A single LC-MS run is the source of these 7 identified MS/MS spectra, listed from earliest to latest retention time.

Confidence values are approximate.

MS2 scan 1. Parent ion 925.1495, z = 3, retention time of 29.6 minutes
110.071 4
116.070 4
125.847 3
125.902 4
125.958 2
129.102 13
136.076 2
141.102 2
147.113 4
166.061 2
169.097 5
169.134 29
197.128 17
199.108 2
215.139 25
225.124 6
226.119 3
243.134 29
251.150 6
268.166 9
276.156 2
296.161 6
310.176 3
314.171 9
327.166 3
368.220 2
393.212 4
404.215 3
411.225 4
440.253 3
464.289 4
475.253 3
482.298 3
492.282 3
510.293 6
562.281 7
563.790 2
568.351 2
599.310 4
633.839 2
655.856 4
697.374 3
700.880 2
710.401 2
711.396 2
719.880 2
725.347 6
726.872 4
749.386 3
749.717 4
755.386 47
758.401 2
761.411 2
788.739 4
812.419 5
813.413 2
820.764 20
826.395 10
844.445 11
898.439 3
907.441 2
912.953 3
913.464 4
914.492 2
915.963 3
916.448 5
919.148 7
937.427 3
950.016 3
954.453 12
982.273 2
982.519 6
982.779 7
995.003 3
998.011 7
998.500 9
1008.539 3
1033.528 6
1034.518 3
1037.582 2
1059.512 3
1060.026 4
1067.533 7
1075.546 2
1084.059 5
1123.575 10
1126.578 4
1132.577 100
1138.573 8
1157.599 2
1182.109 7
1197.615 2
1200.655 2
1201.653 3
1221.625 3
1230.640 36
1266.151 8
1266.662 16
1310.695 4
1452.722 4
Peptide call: ELAPVPTAGLKEDGEKAIQTYSAQEK
Assignment confidence: 99%
Next best: n/a
Modifications: none | Elemental formula: C121H197N31O43 | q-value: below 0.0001
Peak annotations: y1-H2O at 129.102 | Imm-Y at 136.076 | int. AP-CO at 141.102 | y1 at 147.113 | int. AP at 169.097 | int. PV-CO at 169.134 | int. PV at 197.128 | int. PT at 199.108 | a2 at 215.139 | b2-H2O at 225.124 | b2 at 243.134 | int. APV at 268.166 | y2 at 276.156 | b3-H2O at 296.161 | b3 at 314.171 | int. PTAG at 327.166 | b4-H2O at 393.212 | y3 at 404.215 | b4 at 411.225 | int. PTAGL at 440.253 | y4 at 475.253 | a5 at 482.298 | b5-H2O at 492.282 | b5 at 510.293 | y5 at 562.281 | y11²⁺ at 633.839 | y6 at 725.347 | y13²⁺ at 726.872 | b8-H2O at 761.411 | y23³⁺ at 820.764 | y7 at 826.395 | y16²⁺ at 912.953 | parent-H2O³⁺ at 919.148 | y8-NH3 at 937.427 | y8 at 954.453 | y18²⁺ at 998.011 | y19²⁺ at 1033.528 | y9 at 1067.533 | y20-NH3²⁺ at 1075.546 | y20²⁺ at 1084.059 | y21-H2O²⁺ at 1123.575 | y21²⁺ at 1132.577 | y10 at 1138.573 | y22²⁺ at 1182.109 | y23-H2O²⁺ at 1221.625 | y23²⁺ at 1230.640 | y24²⁺ at 1266.151 | y11 at 1266.662 | y13 at 1452.722

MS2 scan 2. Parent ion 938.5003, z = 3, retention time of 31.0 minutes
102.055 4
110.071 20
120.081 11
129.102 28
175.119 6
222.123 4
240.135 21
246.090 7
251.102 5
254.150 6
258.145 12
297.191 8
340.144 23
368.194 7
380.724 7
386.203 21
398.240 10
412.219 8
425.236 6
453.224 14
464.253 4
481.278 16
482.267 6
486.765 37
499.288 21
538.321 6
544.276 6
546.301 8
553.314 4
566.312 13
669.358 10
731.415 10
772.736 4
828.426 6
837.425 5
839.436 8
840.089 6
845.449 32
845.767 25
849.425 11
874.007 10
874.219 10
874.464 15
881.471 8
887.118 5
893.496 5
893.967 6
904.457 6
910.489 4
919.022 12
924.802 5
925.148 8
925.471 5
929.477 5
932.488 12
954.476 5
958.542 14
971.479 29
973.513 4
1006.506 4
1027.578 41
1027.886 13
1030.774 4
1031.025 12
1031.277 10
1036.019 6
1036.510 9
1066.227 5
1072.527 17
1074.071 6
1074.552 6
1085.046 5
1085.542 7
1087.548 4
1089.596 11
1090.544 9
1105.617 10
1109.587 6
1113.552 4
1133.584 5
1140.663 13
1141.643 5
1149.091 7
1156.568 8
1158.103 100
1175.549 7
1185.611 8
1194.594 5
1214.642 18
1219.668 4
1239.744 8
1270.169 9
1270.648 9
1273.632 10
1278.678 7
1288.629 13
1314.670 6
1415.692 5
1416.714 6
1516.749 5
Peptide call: EKQLPAMDDAFAEKVLPGKNLEELK
Assignment confidence: 90%
Next best: n/a
Modifications: none | Elemental formula: C125H205N31O40S | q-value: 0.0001
Peak annotations: a1 at 102.055 | Imm-F at 120.081 | y1-H2O at 129.102 | b2-H2O at 240.135 | b2 at 258.145 | b3-H2O at 368.194 | b3 at 386.203 | b4-H2O at 481.278 | b4-NH3 at 482.267 | b4 at 499.288 | b15²⁺ at 837.425 | y16²⁺ at 893.496 | b16²⁺ at 893.967 | parent-H2O³⁺ at 932.488 | y9 at 1027.578 | y19²⁺ at 1074.071 | y20²⁺ at 1109.587 | y10 at 1140.663 | y21-H2O²⁺ at 1149.091 | y21²⁺ at 1158.103 | y22²⁺ at 1214.642 | y11 at 1239.744 | y23-NH3²⁺ at 1270.169 | y23²⁺ at 1278.678

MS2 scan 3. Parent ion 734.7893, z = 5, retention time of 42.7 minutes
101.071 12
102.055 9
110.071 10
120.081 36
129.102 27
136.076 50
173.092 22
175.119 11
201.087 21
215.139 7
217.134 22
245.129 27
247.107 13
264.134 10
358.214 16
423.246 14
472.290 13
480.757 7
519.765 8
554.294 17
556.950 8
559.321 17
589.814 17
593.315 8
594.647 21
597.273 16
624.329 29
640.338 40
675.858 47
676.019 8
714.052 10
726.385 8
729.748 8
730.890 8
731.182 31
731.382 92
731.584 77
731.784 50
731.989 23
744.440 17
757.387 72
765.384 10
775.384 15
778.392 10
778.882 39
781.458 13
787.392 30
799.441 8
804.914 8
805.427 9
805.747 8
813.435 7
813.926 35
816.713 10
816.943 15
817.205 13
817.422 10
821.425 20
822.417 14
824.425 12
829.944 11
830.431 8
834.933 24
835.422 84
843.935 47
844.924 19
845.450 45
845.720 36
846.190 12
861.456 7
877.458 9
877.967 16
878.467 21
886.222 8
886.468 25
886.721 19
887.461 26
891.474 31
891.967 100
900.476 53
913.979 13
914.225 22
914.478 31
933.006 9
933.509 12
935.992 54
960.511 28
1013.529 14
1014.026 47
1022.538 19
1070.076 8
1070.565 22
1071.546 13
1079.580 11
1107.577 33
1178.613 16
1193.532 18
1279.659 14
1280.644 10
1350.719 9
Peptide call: QYDAIRDGARPTGTAILPFLYATAFDTGKSPVTR
Assignment confidence: 90%
Next best: n/a
Modifications: none | Elemental formula: C165H257N45O50 | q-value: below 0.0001
Peak annotations: a1 at 101.071 | Imm-F at 120.081 | Imm-Y at 136.076 | int. TA at 173.092 | y1 at 175.119 | int. PF-CO at 217.134 | int. PF at 245.129 | a2 at 264.134 | y3-NH3 at 358.214 | y8²⁺ at 423.246 | y4 at 472.290 | y9²⁺ at 480.757 | y10²⁺ at 554.294 | y5 at 559.321 | y11²⁺ at 589.814 | y17³⁺ at 624.329 | y12²⁺ at 640.338 | y13²⁺ at 675.858 | parent-H2O⁵⁺ at 731.182 | parent-NH3⁵⁺ at 731.382 | parent-NH3⁵⁺ iso1 at 731.584 | parent-NH3⁵⁺ iso2 at 731.784 | parent-NH3⁵⁺ iso3 at 731.989 | y7 at 744.440 | y14²⁺ at 757.387 | b15-H2O²⁺ at 778.392 | b15-NH3²⁺ at 778.882 | b15²⁺ at 787.392 | y15-NH3²⁺ at 805.427 | y15²⁺ at 813.926 | b16-H2O²⁺ at 834.933 | b16-NH3²⁺ at 835.422 | b16²⁺ at 843.935 | y16-H2O²⁺ at 878.467 | y16²⁺ at 887.461 | b17-H2O²⁺ at 891.474 | b17-NH3²⁺ at 891.967 | b17²⁺ at 900.476 | y17²⁺ at 935.992 | y9 at 960.511 | b19-H2O²⁺ at 1013.529 | b19-NH3²⁺ at 1014.026 | b19²⁺ at 1022.538 | b20-H2O²⁺ at 1070.076 | b20-NH3²⁺ at 1070.565 | y10 at 1107.577 | y11 at 1178.613 | y12 at 1279.659 | y13 at 1350.719

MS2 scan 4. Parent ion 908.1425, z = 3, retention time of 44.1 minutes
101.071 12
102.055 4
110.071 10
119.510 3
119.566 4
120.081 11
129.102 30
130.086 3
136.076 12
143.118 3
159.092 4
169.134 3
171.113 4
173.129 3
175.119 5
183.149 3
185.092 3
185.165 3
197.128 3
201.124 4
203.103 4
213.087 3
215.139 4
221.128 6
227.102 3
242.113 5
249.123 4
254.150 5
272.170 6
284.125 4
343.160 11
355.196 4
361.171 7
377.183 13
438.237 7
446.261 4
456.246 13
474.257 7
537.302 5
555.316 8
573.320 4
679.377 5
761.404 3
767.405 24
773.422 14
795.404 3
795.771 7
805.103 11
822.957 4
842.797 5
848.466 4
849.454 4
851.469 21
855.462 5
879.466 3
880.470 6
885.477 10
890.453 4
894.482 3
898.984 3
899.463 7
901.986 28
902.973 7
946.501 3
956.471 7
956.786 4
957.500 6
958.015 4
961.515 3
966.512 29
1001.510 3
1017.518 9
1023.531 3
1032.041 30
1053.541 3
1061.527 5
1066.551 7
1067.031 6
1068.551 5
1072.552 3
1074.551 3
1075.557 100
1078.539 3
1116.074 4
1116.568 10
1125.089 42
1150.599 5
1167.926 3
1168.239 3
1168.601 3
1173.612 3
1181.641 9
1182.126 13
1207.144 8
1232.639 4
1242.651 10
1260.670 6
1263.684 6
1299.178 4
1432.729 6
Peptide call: TTGTLVSMETGVSTPFALVALEERGR
Assignment confidence: 90%
Next best: n/a
Modifications: none | Elemental formula: C117H196N32O40S | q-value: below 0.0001
Peak annotations: Imm-E at 102.055 | Imm-F at 120.081 | int. VA-CO at 143.118 | int. VA at 171.113 | y1 at 175.119 | b2-H2O at 185.092 | int. TL-H2O at 197.128 | b2 at 203.103 | int. TL at 215.139 | b3-H2O at 242.113 | b4-H2O at 343.160 | b4 at 361.171 | a5 at 446.261 | b5-H2O at 456.246 | b5 at 474.257 | b6-H2O at 555.316 | b6 at 573.320 | y12²⁺ at 679.377 | y14²⁺ at 773.422 | y15²⁺ at 822.957 | y16²⁺ at 851.469 | y17²⁺ at 901.986 | y18-H2O²⁺ at 957.500 | y18-NH3²⁺ at 958.015 | y18²⁺ at 966.512 | y19-NH3²⁺ at 1023.531 | y19²⁺ at 1032.041 | y20-H2O²⁺ at 1066.551 | y20-NH3²⁺ at 1067.031 | y20²⁺ at 1075.557 | y21-H2O²⁺ at 1116.074 | y21-NH3²⁺ at 1116.568 | y21²⁺ at 1125.089 | y22²⁺ at 1181.641 | y24²⁺ at 1260.670

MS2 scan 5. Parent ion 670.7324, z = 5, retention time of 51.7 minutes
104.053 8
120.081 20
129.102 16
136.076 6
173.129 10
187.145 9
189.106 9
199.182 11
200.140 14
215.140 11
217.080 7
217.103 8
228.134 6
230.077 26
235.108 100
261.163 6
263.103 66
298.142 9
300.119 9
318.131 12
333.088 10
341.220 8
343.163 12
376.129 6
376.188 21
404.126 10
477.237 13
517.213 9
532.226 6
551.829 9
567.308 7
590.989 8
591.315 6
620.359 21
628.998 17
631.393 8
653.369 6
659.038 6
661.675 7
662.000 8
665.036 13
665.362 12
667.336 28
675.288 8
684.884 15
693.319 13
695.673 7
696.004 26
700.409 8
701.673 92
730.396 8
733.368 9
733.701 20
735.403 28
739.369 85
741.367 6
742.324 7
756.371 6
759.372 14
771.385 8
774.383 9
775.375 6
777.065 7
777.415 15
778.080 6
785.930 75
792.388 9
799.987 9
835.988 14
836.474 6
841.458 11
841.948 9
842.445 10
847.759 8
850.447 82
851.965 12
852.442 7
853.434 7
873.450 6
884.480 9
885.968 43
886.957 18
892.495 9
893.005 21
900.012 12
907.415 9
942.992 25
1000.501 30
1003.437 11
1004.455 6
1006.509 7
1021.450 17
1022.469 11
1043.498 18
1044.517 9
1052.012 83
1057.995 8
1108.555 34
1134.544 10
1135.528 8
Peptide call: DFLTDTVDNIICDNAETTEHMRAIAGKISR
Assignment confidence: 99%
Next best: n/a
Modifications: none | Elemental formula: C140H229N41O50S2 | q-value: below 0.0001
Peak annotations: Imm-M at 104.053 | Imm-F at 120.081 | int. LT-CO at 187.145 | int. IC-CO at 189.106 | int. NI-CO at 200.140 | int. LT at 215.140 | int. IC at 217.103 | int. NI at 228.134 | int. DN at 230.077 | a2 at 235.108 | int. FL at 261.163 | b2 at 263.103 | int. TDT-H2O at 300.119 | int. TDT at 318.131 | int. CDN at 333.088 | int. NII at 341.220 | int. DNI at 343.163 | b3 at 376.188 | int. CDNA at 404.126 | b4 at 477.237 | y10²⁺ at 551.829 | y15³⁺ at 567.308 | y16³⁺ at 590.989 | y11²⁺ at 620.359 | y17³⁺ at 628.998 | y6 at 631.393 | y18³⁺ at 667.336 | b6-H2O at 675.288 | y12²⁺ at 684.884 | b6 at 693.319 | y19³⁺ at 701.673 | y13²⁺ at 735.403 | y20³⁺ at 739.369 | y21³⁺ at 777.065 | y14-NH3²⁺ at 777.415 | y14²⁺ at 785.930 | b7 at 792.388 | y15-H2O²⁺ at 841.458 | y15-NH3²⁺ at 841.948 | y15-NH3²⁺ iso1 at 842.445 | y15²⁺ at 850.447 | y23³⁺ at 853.434 | y16²⁺ at 885.968 | b8 at 907.415 | y17²⁺ at 942.992 | y18²⁺ at 1000.501 | b9-H2O at 1003.437 | b9 at 1021.450 | y19-NH3²⁺ at 1043.498 | y19²⁺ at 1052.012 | y20²⁺ at 1108.555 | b10 at 1134.544

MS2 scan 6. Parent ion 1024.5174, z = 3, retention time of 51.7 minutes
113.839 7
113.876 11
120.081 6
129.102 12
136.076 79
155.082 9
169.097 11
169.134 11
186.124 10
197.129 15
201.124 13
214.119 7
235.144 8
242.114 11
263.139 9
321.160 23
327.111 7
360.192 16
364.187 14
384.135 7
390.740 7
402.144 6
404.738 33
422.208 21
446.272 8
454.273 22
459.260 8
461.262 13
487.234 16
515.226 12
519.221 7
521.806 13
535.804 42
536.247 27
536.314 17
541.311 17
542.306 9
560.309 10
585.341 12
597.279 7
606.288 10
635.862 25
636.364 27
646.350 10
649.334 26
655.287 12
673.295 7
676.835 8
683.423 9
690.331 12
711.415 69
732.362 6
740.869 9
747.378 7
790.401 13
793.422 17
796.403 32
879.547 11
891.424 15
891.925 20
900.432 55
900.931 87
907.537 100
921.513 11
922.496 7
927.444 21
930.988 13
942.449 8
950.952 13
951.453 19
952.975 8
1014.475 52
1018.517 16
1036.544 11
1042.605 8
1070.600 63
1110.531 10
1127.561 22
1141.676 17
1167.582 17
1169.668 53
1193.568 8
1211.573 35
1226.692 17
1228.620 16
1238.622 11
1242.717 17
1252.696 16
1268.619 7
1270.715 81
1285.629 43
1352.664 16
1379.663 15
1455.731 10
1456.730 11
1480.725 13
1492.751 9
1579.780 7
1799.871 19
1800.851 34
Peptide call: ETVNRFYEATPAIVQNAMDKFAELTGR
Assignment confidence: 99%
Next best: n/a
Modifications: none | Elemental formula: C135H211N37O43S | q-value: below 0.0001
Peak annotations: Imm-F at 120.081 | Imm-Y at 136.076 | y4 at 446.272 | y8²⁺ at 461.262 | b10-H2O²⁺ at 597.279 | b10²⁺ at 606.288 | y6 at 646.350 | y12²⁺ at 676.835 | b12²⁺ at 690.331 | y13²⁺ at 740.869 | b6 at 747.378 | y14²⁺ at 790.401 | y7 at 793.422 | b14²⁺ at 796.403 | y8 at 921.513 | y17²⁺ at 930.988 | b17²⁺ at 952.975 | y9 at 1036.544 | b9 at 1110.531 | y10 at 1167.582 | b10-H2O at 1193.568 | b10 at 1211.573 | y11 at 1238.622 | y12 at 1352.664 | b12 at 1379.663 | y13 at 1480.725 | b13 at 1492.751 | y14 at 1579.780

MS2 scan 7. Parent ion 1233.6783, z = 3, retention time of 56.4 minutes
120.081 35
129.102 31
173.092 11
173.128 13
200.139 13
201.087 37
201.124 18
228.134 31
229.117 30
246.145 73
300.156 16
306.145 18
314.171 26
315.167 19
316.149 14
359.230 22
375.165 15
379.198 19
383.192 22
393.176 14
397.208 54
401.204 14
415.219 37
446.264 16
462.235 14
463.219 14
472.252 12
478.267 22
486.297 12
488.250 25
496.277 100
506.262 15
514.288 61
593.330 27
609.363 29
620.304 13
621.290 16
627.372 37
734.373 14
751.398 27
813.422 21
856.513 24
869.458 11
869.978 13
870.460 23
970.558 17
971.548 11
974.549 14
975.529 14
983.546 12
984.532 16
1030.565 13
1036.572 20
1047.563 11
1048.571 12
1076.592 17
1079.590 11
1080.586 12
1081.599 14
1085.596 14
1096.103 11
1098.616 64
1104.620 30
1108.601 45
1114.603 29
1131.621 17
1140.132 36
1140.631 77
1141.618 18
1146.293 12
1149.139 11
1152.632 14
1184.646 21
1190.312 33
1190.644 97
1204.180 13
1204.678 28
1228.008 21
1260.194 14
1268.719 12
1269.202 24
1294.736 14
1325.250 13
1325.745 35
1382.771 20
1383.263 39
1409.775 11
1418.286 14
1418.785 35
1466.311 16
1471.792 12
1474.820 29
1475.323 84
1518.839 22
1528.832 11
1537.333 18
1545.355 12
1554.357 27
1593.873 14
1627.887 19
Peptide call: EALTVIKTNQPVSDELLDKIAKEIDAISAFSLNL
Assignment confidence: 98%
Next best: n/a
Modifications: none | Elemental formula: C165H276N40O55 | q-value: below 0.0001
Peak annotations: Imm-F at 120.081 | a2 at 173.092 | int. TV-CO at 173.128 | int. AK at 200.139 | b2 at 201.087 | int. TV at 201.124 | y2-H2O at 228.134 | y2-NH3 at 229.117 | y2 at 246.145 | int. IDA at 300.156 | int. SAF at 306.145 | b3 at 314.171 | int. SLN at 315.167 | y3 at 359.230 | int. SAFS at 393.176 | b4-H2O at 397.208 | b4 at 415.219 | y4 at 446.264 | int. FSLN at 462.235 | int. KTNQ at 472.252 | a5 at 486.297 | b5-H2O at 496.277 | b5 at 514.288 | y5 at 593.330 | b6-H2O at 609.363 | b6 at 627.372 | y7-NH3 at 734.373 | y7 at 751.398 | b15²⁺ at 813.422 | b8 at 856.513 | b16²⁺ at 869.978 | b9 at 970.558 | b10-NH3 at 1081.599 | b20-NH3²⁺ at 1096.103 | b10 at 1098.616 | b20²⁺ at 1104.620 | b21-NH3²⁺ at 1131.621 | b21²⁺ at 1140.132 | b21²⁺ iso1 at 1140.631 | b22²⁺ at 1204.180 | b22²⁺ iso1 at 1204.678 | parent-NH3³⁺ at 1228.008 | b23-NH3²⁺ at 1260.194 | b12 at 1294.736 | b24²⁺ at 1325.250 | b24²⁺ iso1 at 1325.745 | b25²⁺ at 1382.771 | b25²⁺ iso1 at 1383.263 | b26-NH3²⁺ at 1409.775 | b26²⁺ at 1418.286 | b26²⁺ iso1 at 1418.785 | b27-NH3²⁺ at 1466.311 | b27²⁺ at 1474.820 | b27²⁺ iso1 at 1475.323 | b29-NH3²⁺ at 1545.355

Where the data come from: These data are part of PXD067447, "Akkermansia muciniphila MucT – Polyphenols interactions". The sample is from Akkermansia muciniphila ATCC BAA-835. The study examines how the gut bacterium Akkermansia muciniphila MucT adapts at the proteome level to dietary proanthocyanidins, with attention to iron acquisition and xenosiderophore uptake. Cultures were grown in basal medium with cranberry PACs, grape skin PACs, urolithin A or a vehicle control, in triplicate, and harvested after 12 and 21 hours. Sample details: strain: MucT (ATCC BAA-835); material: cells; medium: basal medium; treatment: vehicle control; time: 12 h. enzyme=trypsin. MS2 spectra: HCD, acquired on Orbitrap Exploris 480.